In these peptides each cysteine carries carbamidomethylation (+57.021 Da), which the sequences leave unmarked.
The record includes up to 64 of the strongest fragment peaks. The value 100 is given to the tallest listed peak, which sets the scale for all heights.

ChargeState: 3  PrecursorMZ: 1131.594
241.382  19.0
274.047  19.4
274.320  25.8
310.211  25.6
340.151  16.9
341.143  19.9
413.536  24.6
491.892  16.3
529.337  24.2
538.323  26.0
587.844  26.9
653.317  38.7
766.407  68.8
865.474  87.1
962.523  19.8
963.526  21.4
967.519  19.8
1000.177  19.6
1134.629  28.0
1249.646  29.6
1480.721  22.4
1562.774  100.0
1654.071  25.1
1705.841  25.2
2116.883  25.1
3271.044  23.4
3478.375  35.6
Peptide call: NPEIQAIVPVLLDALEDPSNNTSTCLQSLLK
P(correct): 60%
Precursor neutral mass: 3391.760 Da
Peak assignments: 310.211 -> IVP internal | 341.143 -> b3 | 538.323 -> PVLLD internal | 653.317 -> b6 | 766.407 -> b7 | 865.474 -> b8 | 962.523 -> b9 | 963.526 -> b9 isotope | 1562.774 -> y14

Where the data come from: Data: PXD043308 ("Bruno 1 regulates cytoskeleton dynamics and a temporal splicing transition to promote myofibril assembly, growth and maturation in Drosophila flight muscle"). This one is from Drosophila melanogaster. Experimental condition: material: flight muscle. Proteins were digested with trypsin. The instrument in this experiment was Q Exactive HF; ions were fragmented by HCD.